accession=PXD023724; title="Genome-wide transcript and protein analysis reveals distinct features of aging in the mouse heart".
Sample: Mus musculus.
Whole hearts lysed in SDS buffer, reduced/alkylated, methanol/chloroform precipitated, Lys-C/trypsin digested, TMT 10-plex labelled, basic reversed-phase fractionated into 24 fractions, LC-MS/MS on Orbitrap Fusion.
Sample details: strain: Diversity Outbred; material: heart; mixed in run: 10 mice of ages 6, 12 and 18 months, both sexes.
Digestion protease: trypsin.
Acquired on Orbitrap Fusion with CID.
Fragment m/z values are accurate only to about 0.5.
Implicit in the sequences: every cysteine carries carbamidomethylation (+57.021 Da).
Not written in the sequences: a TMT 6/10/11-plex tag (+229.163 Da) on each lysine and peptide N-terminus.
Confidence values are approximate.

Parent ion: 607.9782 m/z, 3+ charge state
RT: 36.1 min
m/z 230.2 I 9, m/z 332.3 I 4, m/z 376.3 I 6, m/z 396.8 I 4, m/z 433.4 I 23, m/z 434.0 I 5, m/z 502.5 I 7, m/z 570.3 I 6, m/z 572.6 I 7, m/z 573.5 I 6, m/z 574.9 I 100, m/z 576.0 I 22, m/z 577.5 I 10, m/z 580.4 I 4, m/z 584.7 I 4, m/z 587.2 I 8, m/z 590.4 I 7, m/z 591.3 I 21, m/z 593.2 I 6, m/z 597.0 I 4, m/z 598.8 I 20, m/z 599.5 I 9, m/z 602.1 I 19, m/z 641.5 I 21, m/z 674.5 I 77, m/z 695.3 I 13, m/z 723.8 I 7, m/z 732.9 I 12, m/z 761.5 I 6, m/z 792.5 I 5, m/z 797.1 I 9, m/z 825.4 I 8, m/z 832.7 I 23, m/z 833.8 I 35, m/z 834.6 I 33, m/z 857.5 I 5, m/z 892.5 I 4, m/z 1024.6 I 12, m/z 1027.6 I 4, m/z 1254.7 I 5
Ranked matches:
- ASNGDAWVEAHGK and a sodium ion in place of a proton (+21.982 Da), position not fixed by the fragments (prob. 90%)
Protein: Stress-70 protein, mitochondrial (Hspa9, P38647)
Position in protein: 147-159
Precursor neutral mass: 1820.913 Da
Peak annotations:
m/z 574.9: y8^2
m/z 674.5: b5
m/z 433.4: y2
m/z 591.3: b9^2
m/z 641.5: y4
m/z 602.1: precursor-H2O^3
m/z 695.3: b11^2
m/z 502.5: b3
m/z 723.8: b12^2
m/z 376.3: y1
m/z 570.3: y3
m/z 761.5: y12^2
m/z 792.5: y5
m/z 396.8: y5^2